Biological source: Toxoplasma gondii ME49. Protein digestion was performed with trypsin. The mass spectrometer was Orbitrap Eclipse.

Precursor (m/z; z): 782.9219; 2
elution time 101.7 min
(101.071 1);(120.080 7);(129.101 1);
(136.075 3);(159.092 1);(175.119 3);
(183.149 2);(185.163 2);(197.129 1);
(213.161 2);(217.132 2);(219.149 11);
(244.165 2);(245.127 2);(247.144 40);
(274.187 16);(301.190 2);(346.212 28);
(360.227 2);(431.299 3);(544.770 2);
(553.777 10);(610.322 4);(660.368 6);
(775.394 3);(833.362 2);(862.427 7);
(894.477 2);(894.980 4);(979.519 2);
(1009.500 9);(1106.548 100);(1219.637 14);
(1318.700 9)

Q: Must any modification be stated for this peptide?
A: No reportable modification.

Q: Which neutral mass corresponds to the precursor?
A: Neutral mass: 1563.829 Da; formula: (m/z − 1.00728) × 2.

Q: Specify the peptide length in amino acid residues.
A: Peptide length = 14 residues.

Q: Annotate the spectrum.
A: imm F (120.080); y1 (175.119); int. VL-CO (185.163); int. VL (213.161); int. PF-CO (217.132); a2 (219.149); int. PF (245.127); b2 (247.144); y2 (274.187); b3 (346.212); int. FVL (360.227); y10-H2O²⁺ (544.770); y10²⁺ (553.777); y11²⁺ (610.322); y6 (660.368); y7 (775.394); y8 (862.427); y9 (1009.500); y10 (1106.548); y11 (1219.637); y12 (1318.700)

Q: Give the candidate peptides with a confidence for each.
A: VFVLPFSDTLGDVR (0.99)